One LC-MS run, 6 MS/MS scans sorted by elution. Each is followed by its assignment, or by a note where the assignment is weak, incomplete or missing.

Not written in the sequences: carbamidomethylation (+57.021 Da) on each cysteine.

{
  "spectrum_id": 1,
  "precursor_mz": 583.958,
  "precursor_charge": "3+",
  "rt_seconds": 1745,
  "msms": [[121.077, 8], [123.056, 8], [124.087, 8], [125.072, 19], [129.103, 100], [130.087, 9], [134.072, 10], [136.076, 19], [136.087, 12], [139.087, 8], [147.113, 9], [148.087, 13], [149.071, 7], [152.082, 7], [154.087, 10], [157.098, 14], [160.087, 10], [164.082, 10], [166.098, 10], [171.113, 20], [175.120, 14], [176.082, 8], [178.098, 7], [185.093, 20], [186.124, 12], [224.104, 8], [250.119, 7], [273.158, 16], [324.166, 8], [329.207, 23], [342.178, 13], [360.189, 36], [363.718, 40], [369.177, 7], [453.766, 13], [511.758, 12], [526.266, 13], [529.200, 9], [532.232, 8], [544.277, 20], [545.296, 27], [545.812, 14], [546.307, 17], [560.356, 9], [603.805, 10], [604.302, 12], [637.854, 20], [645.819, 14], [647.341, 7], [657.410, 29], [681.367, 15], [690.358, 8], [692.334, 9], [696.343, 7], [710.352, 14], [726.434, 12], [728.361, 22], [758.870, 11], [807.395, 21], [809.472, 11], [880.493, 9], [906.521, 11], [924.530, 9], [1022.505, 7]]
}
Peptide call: SGKSPSPSPTS[Phospho]PGSLRK
How sure: 0.95
Theoretical neutral mass: 1748.8458 Da
Bonds covered: 7 of 16
Peak identities:
mz,ion
129.103,y1-H2O
130.087,y1-NH3
147.113,y1
273.158,b3
329.207,y6++
342.178,b4-H2O
360.189,b4
363.718,y7-H3PO4++
369.177,internal SPSP
511.758,y9++
526.266,b6-H2O
544.277,b6
560.356,y5
603.805,y11++
604.302,y11++ 13C
657.410,y6
710.352,b8-H2O
726.434,y7-H3PO4
728.361,b8
807.395,b9-H2O
924.530,y9-H3PO4
1022.505,y9

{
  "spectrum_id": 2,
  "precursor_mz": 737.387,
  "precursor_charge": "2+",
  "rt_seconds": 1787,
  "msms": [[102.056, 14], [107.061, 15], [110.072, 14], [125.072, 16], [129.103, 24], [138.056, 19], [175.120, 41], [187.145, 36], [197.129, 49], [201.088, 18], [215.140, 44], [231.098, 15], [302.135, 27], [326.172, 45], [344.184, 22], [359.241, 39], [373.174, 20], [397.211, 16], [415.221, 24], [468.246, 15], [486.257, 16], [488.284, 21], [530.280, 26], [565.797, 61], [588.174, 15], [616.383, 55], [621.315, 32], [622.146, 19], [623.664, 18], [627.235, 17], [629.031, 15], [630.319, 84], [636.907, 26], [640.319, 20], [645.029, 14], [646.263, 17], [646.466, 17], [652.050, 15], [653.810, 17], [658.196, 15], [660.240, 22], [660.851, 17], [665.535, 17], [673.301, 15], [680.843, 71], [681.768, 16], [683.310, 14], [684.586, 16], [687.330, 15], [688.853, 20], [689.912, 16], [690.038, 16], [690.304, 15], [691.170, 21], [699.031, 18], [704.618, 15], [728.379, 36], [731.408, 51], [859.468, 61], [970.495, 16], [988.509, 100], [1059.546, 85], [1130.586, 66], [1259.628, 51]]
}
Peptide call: LTEAAEQN[Deamidated]KEAIR
How sure: 0.98
Theoretical neutral mass: 1472.7471 Da
Bonds covered: 11 of 12
Peak identities:
mz,ion
102.056,imm. E
175.120,y1
187.145,a2
197.129,b2-H2O
201.088,internal EA
215.140,b2
231.098,internal TE
302.135,internal TEA
326.172,b3-H2O
344.184,b3
359.241,y3
373.174,internal N[Deamidated]KE
397.211,b4-H2O
415.221,b4
468.246,b5-H2O
486.257,b5
488.284,y4
530.280,y9++
565.797,y10++
616.383,y5
621.315,y11-H2O++
630.319,y11++
680.843,y12++
728.379,precursor-H2O++
731.408,y6
859.468,y7
970.495,y8-H2O
988.509,y8
1059.546,y9
1130.586,y10
1259.628,y11

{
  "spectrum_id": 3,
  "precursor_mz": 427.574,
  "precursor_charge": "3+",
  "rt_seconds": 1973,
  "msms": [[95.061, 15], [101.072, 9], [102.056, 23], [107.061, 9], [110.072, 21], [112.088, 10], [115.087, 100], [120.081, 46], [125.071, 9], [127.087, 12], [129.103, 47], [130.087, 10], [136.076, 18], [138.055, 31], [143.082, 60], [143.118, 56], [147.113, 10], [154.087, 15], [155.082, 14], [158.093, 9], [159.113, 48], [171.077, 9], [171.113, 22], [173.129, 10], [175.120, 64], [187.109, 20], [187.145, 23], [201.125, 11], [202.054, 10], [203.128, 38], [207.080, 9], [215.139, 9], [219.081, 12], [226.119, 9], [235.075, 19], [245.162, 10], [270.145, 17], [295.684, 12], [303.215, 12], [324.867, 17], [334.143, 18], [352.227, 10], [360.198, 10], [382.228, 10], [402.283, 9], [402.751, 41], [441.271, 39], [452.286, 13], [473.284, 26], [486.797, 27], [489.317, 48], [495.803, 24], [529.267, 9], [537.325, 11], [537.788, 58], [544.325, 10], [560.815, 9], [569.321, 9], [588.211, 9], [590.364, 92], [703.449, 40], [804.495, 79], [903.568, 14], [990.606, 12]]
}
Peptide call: AAM[Oxidation]SVTLTSVKR selected as M+1
How sure: 0.99
Theoretical neutral mass: 1278.6966 Da
Bonds covered: 10 of 11
Peak identities:
mz,ion
112.088,imm. R-NH3
115.087,a2
125.071,b2-H2O
143.082,b2
158.093,y1-NH3
159.113,internal SV-CO
173.129,internal VT-CO
175.120,y1
187.109,internal SV
187.145,internal TL-CO
201.125,internal VT
207.080,internal M[Oxidation]S-CO
215.139,internal TL
219.081,internal AM[Oxidation]
226.119,b3-CH4SO
235.075,internal M[Oxidation]S
245.162,y4++
295.684,y5++
303.215,y2
334.143,internal M[Oxidation]SV
352.227,y6++
402.283,y3
402.751,y7++
452.286,y8++
486.797,y9-H2O++
489.317,y4
495.803,y9++
537.325,y10-CH4SO++
569.321,y10++
590.364,y5
703.449,y6
804.495,y7
903.568,y8
990.606,y9

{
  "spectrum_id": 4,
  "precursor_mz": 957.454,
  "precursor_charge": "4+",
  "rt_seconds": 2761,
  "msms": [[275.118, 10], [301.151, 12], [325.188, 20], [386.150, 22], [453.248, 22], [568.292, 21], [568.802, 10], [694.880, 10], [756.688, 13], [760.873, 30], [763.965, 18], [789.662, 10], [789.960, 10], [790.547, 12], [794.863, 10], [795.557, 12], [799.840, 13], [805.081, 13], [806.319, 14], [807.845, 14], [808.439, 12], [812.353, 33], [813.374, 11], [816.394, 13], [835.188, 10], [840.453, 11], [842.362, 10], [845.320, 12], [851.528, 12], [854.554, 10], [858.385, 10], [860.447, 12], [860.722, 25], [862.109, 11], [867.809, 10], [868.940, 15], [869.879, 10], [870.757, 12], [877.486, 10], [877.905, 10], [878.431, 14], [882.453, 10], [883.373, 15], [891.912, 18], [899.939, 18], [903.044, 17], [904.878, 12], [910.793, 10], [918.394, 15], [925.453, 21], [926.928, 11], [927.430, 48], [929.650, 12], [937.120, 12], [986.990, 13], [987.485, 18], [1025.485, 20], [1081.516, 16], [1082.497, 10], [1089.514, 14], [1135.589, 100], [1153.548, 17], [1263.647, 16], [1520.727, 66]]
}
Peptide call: TQAEQEKEHPIESGM[Oxidation]AAPVQQPCQPILNEQEHR selected as M+1
How sure: 0.70
Next best: TQAEQEKEHP[Oxidation]IESGMAAPVQQPCQPILNEQEHR selected as M+1, probability 0.15; another sequence or form, probability 0.15
Peak identities (best match):
mz,ion
301.151,b3
325.188,internal PVQ
386.150,internal QPC
453.248,internal PVQQ
568.292,y9++
760.873,y12++
812.353,y6
816.394,y13-NH3++
891.912,b16++
925.453,y7
927.430,b17++
986.990,y16++
987.485,y16++ 13C
1025.485,b19++
1089.514,b20++
1135.589,y9
1153.548,b21++
1263.647,y10
1520.727,y12

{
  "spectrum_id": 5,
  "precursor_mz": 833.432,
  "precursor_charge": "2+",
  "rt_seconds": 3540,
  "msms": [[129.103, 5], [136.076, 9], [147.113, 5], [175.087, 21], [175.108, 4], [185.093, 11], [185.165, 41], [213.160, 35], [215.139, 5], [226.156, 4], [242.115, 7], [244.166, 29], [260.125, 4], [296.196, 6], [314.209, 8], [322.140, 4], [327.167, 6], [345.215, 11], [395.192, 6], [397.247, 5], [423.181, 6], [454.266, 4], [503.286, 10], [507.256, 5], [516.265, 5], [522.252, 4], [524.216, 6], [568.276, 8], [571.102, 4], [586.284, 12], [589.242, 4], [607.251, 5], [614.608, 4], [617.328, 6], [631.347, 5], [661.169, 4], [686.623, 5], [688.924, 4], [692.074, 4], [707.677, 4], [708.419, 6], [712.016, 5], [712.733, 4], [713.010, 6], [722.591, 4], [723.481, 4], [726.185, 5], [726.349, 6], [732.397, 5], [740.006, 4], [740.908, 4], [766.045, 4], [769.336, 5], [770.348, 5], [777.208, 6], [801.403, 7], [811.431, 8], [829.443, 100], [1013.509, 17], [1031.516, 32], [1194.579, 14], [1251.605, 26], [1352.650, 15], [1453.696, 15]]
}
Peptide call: VLTTGYW[Oxidation]PTQSATPK
How sure: 0.90
Theoretical neutral mass: 1664.8410 Da
Bonds covered: 12 of 14
Peak identities:
mz,ion
129.103,y1-H2O
136.076,imm. Y
147.113,y1
185.165,a2
213.160,b2
215.139,internal LT
226.156,y2-H2O
242.115,internal TTG-H2O
244.166,y2
260.125,internal TTG
296.196,b3-H2O
314.209,b3
322.140,internal TGY
327.167,internal PTQ
345.215,y3
397.247,b4-H2O
454.266,b5-H2O
503.286,y5
507.256,y9-H2O++
516.265,y9++
524.216,internal TGYW[Oxidation]
586.284,internal PTQSAT
617.328,b6-H2O
631.347,y6
732.397,y7
811.431,y8-H2O
829.443,y8
1013.509,y9-H2O
1031.516,y9
1194.579,y10
1251.605,y11
1352.650,y12
1453.696,y13

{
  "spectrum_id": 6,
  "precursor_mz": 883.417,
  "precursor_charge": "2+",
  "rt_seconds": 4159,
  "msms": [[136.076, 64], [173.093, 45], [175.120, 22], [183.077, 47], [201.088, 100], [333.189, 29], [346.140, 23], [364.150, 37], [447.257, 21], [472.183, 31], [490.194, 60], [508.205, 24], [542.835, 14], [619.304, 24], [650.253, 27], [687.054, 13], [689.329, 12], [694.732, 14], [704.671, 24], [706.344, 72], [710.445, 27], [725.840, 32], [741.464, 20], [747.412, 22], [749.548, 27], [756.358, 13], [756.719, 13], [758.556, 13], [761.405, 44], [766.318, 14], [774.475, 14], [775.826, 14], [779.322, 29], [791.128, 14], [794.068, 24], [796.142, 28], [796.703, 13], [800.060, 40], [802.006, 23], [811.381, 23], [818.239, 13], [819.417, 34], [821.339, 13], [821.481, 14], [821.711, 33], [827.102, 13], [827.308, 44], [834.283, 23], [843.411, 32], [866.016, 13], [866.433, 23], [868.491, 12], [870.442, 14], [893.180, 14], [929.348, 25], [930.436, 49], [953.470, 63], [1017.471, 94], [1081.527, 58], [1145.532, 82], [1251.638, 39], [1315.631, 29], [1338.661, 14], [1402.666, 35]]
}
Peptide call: [Acetyl]-SAYSGLQSSSYLM[Oxidation]SAR
How sure: 0.85
Next best: another sequence or form, probability 0.15
Theoretical neutral mass: 1764.7989 Da
Bonds covered: 10 of 15
Peak identities:
mz,ion
136.076,imm. Y
173.093,a2
175.120,y1
183.077,b2-H2O
201.088,b2
333.189,y3
346.140,b3-H2O
364.150,b3
490.194,b5-H2O
508.205,b5
843.411,y7
930.436,y8
953.470,y9-CH4SO
1017.471,y9
1081.527,y10-CH4SO
1145.532,y10
1251.638,y12-CH4SO
1315.631,y12
1338.661,y13-CH4SO
1402.666,y13

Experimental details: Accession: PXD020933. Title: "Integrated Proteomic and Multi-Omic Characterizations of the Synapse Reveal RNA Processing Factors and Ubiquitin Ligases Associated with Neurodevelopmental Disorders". Species in the dataset: Homo sapiens and Mus musculus. Sample details: material: cortex; genotype: wild type; treatment: immunoprecipitation with anti-CUL3; time: adult; extract: immunoprecipitate. Digested with trypsin. For these measurements the instrument was Q Exactive and fragmentation was done by HCD.